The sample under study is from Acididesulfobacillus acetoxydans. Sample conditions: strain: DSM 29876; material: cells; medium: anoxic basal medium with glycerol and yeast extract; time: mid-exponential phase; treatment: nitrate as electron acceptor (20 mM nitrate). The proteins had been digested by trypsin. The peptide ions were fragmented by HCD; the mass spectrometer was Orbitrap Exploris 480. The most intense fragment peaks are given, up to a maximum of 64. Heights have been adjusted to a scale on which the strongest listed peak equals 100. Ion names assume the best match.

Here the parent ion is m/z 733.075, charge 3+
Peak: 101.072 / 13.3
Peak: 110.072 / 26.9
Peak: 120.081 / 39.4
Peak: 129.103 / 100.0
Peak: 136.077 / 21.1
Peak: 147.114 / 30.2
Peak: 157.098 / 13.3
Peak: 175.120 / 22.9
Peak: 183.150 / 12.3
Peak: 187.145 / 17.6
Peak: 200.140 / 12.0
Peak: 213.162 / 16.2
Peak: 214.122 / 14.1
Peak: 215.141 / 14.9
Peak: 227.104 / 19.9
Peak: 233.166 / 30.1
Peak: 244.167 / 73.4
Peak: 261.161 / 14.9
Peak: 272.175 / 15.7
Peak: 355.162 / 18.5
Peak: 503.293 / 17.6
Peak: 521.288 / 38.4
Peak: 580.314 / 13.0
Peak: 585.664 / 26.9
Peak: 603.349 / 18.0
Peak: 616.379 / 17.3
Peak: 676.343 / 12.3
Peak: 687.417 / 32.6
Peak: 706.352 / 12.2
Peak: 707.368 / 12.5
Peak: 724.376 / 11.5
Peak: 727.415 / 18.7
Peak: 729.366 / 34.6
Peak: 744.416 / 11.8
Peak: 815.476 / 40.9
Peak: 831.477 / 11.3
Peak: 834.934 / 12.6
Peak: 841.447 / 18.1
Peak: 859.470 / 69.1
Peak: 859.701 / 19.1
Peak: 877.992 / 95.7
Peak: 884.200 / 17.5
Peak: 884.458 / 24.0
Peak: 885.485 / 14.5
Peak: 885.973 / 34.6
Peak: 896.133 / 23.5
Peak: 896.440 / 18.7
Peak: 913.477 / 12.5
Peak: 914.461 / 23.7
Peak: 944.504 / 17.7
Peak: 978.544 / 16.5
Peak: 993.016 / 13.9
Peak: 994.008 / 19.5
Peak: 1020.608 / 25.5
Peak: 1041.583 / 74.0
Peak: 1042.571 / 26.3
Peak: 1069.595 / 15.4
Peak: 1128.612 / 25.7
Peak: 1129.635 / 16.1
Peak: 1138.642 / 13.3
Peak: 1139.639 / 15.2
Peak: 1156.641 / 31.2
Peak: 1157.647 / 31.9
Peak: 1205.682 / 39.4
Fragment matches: [(175.120, "y(1) +R"), (503.293, "y(4) +NLT"), (616.379, "y(5) +I"), (687.417, "y(6) +A"), (815.476, "y(7) +Q"), (944.504, "y(8) +E"), (1041.583, "y(9) +P"), (521.288, "y(9)^2"), (1128.612, "y(10) +S"), (859.470, "b(7)"), (1069.595, "b(9) +PL"), (1156.641, "b(10) +S"), (834.934, "y(15)-17^2"), (841.447, "b(7)-18"), (1138.642, "b(10)-18"), (215.141, "a(2)"), (831.477, "a(7)"), (355.162, "int(PEQ)"), (101.072, "Imm-Q"), (120.081, "Imm-F"), (1139.639, "b(10)-18 13C"), (1157.647, "b(10) 13C")]
Best hit: EIIREFAPLSPEQAINLTR
Reliability: confident, 99%
Calculated mass: 2196.1903 Da; Share of listed intensity explained: 36%; Cleavages seen: 9 of 18; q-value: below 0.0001; Protein: non-specific serine/threonine protein kinase (DEACI_0839, A0A8S0WHJ5); Position in protein: 96-114; Organism: Acididesulfobacillus acetoxydans; Measured neutral mass: 2196.203 Da; Order not shown by the fragments: E1-A7, P8-L9, N16-T18